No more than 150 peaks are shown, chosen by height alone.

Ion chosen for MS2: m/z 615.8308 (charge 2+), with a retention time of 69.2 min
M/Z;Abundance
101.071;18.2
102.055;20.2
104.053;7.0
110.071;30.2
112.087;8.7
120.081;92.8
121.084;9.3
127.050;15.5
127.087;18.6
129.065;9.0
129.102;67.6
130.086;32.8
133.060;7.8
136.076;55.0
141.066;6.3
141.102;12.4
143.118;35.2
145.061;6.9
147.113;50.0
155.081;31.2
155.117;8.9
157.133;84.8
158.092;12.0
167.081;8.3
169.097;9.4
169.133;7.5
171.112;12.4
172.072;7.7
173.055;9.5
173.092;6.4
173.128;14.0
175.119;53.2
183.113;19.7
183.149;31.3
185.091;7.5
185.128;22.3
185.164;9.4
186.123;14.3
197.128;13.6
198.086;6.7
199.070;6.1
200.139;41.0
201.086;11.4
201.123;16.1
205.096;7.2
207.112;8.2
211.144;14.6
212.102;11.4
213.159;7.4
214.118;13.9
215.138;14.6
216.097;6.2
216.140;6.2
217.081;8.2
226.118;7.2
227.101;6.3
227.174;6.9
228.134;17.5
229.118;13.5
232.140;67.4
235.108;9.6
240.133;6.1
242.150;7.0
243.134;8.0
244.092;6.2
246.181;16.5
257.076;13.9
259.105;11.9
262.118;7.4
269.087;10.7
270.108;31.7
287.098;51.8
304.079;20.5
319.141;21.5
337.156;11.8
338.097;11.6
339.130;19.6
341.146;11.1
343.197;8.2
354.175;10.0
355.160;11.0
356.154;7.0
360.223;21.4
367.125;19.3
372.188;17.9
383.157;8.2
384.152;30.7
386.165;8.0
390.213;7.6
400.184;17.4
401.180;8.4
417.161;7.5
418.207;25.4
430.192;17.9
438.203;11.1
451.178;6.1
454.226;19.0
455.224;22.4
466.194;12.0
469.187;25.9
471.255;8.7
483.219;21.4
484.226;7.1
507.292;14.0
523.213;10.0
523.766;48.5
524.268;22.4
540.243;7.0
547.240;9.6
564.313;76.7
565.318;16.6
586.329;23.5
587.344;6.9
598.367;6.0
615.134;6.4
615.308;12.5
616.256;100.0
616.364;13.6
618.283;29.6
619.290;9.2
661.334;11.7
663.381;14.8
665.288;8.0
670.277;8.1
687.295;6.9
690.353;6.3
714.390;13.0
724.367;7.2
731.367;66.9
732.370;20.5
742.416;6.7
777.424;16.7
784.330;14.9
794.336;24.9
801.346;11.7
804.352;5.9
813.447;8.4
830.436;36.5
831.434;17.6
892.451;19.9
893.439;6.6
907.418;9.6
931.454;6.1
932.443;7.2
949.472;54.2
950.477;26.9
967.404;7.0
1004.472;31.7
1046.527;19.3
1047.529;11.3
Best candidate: ALPGDNVGFNVK
Est. probability: 0.90
Also possible: none in contention
Elemental formula: C55H87N15O17
Calculated monoisotopic mass: 1229.6404 Da
Share of listed intensity explained: 36%
Backbone bonds with an ion: 10 of 11
Neutral mass: 1229.647 Da
Specificity: one end was not made by the enzyme
Fragment annotation: 120.081 is F immonium, 121.084 is F immonium M+1, 129.102 is y1-H2O, 130.086 is y1-NH3, 147.113 is y1, 157.133 is a2, 185.128 is b2, 246.181 is y2, 270.108 is int. PGD, 287.098 is int. GDN, 319.141 is int. GFN, 343.197 is y3-NH3, 360.223 is y3, 384.152 is int. PGDN, 386.165 is int. GDNV, 418.207 is int. NVGF, 454.226 is b5, 483.219 is int. PGDNV, 484.226 is int. PGDNV M+1, 507.292 is y4, 523.766 is y10²⁺, 524.268 is y10²⁺ M+1, 540.243 is int. PGDNVG, 564.313 is y5, 565.318 is y5 M+1, 663.381 is y6, 724.367 is b8, 777.424 is y7, 892.451 is y8, 931.454 is y9-H2O, 932.443 is y9-NH3, 949.472 is y9, 950.477 is y9 M+1, 1046.527 is y10, 1047.529 is y10 M+1

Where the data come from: The sample was taken from Arabidopsis thaliana. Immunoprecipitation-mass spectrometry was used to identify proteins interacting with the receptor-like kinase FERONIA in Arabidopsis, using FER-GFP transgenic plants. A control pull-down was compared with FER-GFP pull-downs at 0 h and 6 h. Experimental condition: genotype: FER-GFP transgenic; treatment: FER-GFP pull-down. enzyme=trypsin. Spectra were acquired by HCD fragmentation; the instrument was Q Exactive Plus.